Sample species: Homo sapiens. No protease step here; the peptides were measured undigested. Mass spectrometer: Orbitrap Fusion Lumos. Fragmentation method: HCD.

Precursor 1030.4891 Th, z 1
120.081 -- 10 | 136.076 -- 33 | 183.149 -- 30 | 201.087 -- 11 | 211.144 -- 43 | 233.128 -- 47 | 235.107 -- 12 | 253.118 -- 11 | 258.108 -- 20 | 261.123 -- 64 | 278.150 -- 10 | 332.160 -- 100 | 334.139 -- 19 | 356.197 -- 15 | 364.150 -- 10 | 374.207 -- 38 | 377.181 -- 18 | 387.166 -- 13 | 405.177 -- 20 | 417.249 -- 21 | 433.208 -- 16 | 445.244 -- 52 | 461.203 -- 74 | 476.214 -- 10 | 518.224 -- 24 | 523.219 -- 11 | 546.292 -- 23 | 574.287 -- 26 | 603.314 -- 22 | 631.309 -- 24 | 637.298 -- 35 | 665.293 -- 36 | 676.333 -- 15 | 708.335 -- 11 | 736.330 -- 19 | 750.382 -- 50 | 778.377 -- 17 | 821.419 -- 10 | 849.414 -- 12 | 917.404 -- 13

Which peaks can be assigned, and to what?
253.118 y2 | 917.404 y8 | 211.144 b2 | 374.207 b3 | 445.244 b4 | 574.287 b5 | 631.309 b6 | 778.377 b7 | 849.414 b8 | 235.107 y2-H2O | 183.149 a2 | 417.249 a4 | 546.292 a5 | 603.314 a6 | 750.382 a7 | 821.419 a8 | 258.108 internal AEG | 332.160 internal PYA | 334.139 internal EGF | 364.150 internal YAE | 405.177 internal AEGF | 461.203 internal PYAE | 518.224 internal PYAEG | 665.293 internal PYAEGF | 120.081 immonium F | 136.076 immonium Y

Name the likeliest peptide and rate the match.
LPYAEGFAY (very strong, 99%)

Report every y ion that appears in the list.
y2 and y8.

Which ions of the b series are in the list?
b2, b3, b4, b5, b6, b7 and b8.

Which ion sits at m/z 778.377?
Assignment for m/z 778.377: b7, i.e. the first 7 residues (LPYAEGF), charge 1+.

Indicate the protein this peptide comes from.
ETS translocation variant 5 (ETV5, P41161), residues 502 to 510.